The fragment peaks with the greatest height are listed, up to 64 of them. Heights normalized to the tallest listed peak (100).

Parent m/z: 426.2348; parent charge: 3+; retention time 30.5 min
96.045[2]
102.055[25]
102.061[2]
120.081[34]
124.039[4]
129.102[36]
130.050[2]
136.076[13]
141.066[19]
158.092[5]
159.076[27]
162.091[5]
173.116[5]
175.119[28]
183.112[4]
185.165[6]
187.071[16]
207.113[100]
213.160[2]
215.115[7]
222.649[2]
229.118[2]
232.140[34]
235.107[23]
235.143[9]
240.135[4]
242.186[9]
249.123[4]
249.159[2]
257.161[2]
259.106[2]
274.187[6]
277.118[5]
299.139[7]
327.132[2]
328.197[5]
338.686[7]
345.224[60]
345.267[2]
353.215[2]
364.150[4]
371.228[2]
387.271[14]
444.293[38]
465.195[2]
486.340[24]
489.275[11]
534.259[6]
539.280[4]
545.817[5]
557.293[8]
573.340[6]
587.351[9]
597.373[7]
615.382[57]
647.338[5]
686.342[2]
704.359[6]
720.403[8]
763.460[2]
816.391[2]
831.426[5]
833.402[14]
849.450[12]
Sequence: GELKEFEVIGR [firm, 99%]
Mods: none
Chemical formula: C57H93N15O18
Monoisotopic mass: 1275.6823 Da
Precursor error: +0.2 ppm
Share of listed intensity explained: 51%
Backbone bonds with an ion: 9 of 10
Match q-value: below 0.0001
Peak labels:
m/z 102.055: immonium E
m/z 120.081: immonium F
m/z 158.092: y1-NH3+
m/z 159.076: a2+
m/z 173.116: y3++
m/z 175.119: y1+
m/z 185.165: internal VI-CO
m/z 187.071: b2+
m/z 213.160: internal VI
m/z 215.115: y2-NH3+
m/z 222.649: y4++
m/z 229.118: internal EV
m/z 232.140: y2+
m/z 242.186: internal LK
m/z 249.123: internal EF-CO
m/z 259.106: internal EF-H2O
m/z 277.118: internal EF
m/z 328.197: y3-NH3+
m/z 345.224: y3+
m/z 353.215: internal ELK-H2O
m/z 371.228: internal ELK
m/z 444.293: y4+
m/z 489.275: y8++
m/z 534.259: internal KEFE
m/z 539.280: b5-H2O+
m/z 545.817: y9++
m/z 557.293: b5+
m/z 573.340: y5+
m/z 704.359: b6+
m/z 720.403: y6+
m/z 833.402: b7+
m/z 849.450: y7+

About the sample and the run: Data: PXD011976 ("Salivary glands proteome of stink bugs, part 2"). Derived from Nezara viridula. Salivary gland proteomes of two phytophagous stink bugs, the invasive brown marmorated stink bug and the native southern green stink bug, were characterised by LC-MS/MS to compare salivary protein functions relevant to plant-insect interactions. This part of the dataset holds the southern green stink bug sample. Sample details: material: salivary glands; sex and stage: mature female; extract: soluble protein extract, trypsin digest. Proteins were cut into peptides with trypsin. For these measurements the instrument was Q Exactive Plus.